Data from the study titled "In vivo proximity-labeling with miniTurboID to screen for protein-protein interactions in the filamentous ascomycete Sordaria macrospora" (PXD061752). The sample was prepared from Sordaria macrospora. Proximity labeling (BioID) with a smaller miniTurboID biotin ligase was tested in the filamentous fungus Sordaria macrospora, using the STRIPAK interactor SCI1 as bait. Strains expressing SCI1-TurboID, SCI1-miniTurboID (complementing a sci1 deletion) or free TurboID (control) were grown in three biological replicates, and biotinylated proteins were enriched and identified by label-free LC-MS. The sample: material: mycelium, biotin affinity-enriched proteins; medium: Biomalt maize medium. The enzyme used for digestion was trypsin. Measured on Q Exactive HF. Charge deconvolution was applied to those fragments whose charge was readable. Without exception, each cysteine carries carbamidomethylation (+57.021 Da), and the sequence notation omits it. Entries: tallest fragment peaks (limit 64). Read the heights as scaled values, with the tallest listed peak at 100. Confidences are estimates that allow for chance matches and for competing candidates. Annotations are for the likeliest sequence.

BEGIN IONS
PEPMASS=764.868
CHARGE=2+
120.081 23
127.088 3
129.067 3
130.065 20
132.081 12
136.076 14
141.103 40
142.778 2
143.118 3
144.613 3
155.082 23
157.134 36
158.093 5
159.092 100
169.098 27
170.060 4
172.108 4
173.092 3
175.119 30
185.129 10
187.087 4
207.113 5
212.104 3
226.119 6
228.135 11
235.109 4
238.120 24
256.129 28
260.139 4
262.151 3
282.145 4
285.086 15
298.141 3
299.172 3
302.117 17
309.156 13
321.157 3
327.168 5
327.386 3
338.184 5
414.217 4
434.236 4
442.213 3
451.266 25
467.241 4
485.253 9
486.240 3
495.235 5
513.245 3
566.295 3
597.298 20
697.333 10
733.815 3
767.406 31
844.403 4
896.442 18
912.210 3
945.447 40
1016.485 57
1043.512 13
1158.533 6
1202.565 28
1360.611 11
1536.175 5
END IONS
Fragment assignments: 175.119 y1 | 338.184 y2 | 451.266 y3 | 566.295 y4 | 697.333 y5 | 844.403 y6 | 945.447 y7 | 1016.485 y8 | 1202.565 y9 | 169.098 b2 | 226.119 b3 | 327.168 b4 | 513.245 b5 | 158.093 y1-17 | 321.157 y2-17 | 434.236 y3-17 | 309.156 b4-18 | 495.235 b5-18 | 141.103 a2 | 299.172 a4 | 485.253 a5 | 127.088 int. PG-28 | 155.082 int. PG | 173.092 int. AT | 238.120 int. PGT-18 | 256.129 int. PGT | 120.081 immonium F | 136.076 immonium Y | 159.092 immonium W
Peptide call: APGTWATFMDIYR, 99%
PTMs: none; Chemical formula: C71H101N17O19S; Monoisotopic mass: 1527.7180 Da; Cleavages seen: 11 of 12; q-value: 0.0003; Protein match: Mitochondrial DNA replication protein YHM2 (SMACR_02400, A0A8S8ZH28); Precursor neutral mass: 1527.721 Da; Order taken from the database: A1-P2